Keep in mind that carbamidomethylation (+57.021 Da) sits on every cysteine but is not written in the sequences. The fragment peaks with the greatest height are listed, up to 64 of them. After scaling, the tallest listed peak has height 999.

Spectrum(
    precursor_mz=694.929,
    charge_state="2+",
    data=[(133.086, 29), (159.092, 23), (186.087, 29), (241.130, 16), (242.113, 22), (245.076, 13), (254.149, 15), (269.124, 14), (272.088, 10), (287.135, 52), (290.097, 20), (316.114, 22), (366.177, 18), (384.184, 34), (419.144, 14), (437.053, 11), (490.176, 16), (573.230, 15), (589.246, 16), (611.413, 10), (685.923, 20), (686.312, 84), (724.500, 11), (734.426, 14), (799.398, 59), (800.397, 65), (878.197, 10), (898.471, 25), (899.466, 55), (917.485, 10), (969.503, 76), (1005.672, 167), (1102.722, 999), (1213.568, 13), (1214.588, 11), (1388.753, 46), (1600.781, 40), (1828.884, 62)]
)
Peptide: GGATPPALLLLLSR(+10) (fairly confident, 90%)
Modified residues: a heavy SILAC label on R14
From protein: Vacuolar protein sorting-associated protein 51 homolog (VPS51, Q9UID3)
Order not fixed by the main ion series: G1-A3, P6-L8, L10-R14
What each peak is: y10 1102.722; y9 1005.672; b4 287.135; b5 384.184; b3 186.087; precursor-H2O 2+ 685.923; b5-H2O 366.177; y2-H2O 254.149; b4-H2O 269.124; y6 724.500; y5 611.413

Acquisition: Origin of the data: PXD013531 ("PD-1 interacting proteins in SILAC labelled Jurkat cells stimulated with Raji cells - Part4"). The sample was sourced from Homo sapiens. Jurkat-PD-1-OST cells mixed with SILAC heavy (Lys8/Arg10) Raji cells plus SEE, lysed in n-dodecyl-β-maltoside, Strep-Tactin affinity purification, trypsin digestion; Orbitrap Fusion Lumos HCD data-dependent acquisition. Recorded for this sample: strain: Jurkat T cells with heavy-labelled Raji B cells; material: PD-1-OST affinity-purified complexes from cell lysate; extract: Strep-Tactin affinity purification. enzyme=trypsin. The experiment used Orbitrap Fusion Lumos as its mass spectrometer. The peak lists were processed by MaxQuant, which moves fragments of known charge to their 1+ m/z.